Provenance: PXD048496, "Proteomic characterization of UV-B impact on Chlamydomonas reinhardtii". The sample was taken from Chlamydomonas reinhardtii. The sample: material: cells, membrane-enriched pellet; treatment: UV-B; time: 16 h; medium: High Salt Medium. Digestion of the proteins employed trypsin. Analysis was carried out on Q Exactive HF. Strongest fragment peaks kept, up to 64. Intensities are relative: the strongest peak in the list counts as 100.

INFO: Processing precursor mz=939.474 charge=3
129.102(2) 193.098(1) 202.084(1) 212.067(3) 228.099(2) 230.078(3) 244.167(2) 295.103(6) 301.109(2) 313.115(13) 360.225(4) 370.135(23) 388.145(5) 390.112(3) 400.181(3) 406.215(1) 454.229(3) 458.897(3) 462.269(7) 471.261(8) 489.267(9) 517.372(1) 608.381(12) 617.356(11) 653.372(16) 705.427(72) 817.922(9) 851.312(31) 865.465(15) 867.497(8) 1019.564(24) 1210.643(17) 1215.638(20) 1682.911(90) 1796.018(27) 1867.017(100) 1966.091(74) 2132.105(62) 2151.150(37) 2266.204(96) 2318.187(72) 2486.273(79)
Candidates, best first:
1. [+27.9949]-GGSTGYDNAVALPARADAEELLKENVK (prob. 35%)
Measured neutral mass: 2815.400 Da
Peak annotations:
y3: 360.23
y4: 489.27
y5: 617.36
y15: 1682.91
y16: 1796.02
y17: 1867.02
y18: 1966.09
y20: 2151.15
y21: 2266.20
y23: 2486.27
b3: 230.08
b5: 388.15
b9: 851.31
y1-H2O: 129.10
y4-H2O: 471.26
b3-H2O: 212.07
b4-H2O: 313.12
b5-H2O: 370.14
a3: 202.08
DNAV internal: 400.18